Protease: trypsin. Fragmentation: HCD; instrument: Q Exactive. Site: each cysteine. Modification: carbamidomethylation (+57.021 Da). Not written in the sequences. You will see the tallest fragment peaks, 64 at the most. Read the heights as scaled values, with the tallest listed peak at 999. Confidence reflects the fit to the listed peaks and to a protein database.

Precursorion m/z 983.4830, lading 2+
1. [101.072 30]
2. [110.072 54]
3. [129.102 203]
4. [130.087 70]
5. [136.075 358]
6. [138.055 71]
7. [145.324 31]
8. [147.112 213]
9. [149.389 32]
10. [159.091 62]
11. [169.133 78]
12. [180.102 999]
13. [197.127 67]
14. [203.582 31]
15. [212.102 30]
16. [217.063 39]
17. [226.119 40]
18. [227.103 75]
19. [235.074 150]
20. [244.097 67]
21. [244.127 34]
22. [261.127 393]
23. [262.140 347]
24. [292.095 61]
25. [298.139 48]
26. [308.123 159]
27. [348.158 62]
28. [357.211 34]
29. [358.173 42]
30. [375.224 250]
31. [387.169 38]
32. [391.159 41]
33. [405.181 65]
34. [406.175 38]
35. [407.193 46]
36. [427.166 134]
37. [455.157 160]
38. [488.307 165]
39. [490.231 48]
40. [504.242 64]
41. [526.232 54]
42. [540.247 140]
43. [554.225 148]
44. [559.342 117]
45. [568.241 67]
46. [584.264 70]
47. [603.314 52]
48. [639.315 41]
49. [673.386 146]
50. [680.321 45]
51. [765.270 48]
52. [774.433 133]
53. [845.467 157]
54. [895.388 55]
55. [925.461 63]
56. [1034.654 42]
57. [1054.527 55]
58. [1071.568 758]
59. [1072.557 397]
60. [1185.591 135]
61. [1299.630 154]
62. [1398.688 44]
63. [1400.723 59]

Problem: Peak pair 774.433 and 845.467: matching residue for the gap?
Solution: Gap 71.034: alanine (A), residue mass 71.037.

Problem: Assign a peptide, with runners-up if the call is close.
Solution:
1. IM(ox)SGYVNNPEATNALIDK	confident, 99%

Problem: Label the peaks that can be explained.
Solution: 147.112 [y_1]; 262.140 [y_2]; 375.224 [y_3]; 488.307 [y_4]; 559.342 [y_5]; 673.386 [y_6]; 774.433 [y_7]; 845.467 [y_8]; 1071.568 [y_10]; 1185.591 [y_11]; 261.127 [b_2]; 348.158 [b_3]; 405.181 [b_4]; 568.241 [b_5]; 895.388 [b_8]; 129.102 [y_1-18]; 130.087 [y_1-17]; 244.127 [y_2-18]; 357.211 [y_3-18]; 1054.527 [y_10-17]; 197.127 [b_2-64]; 387.169 [b_4-18]; 504.242 [b_5-64]; 603.314 [b_6-64]; 540.247 [a_5]; 212.102 [int NP]; 217.063 [int M(ox)S-18]; 227.103 [int PE]; 235.074 [int M(ox)S]; 292.095 [int M(ox)SG]; 298.139 [int PEA]; 308.123 [int SGY]; 358.173 [int ATNA]; 407.193 [int SGYV]; 455.157 [int M(ox)SGY]; 584.264 [int PEATNA]; 136.075 [immonium Y]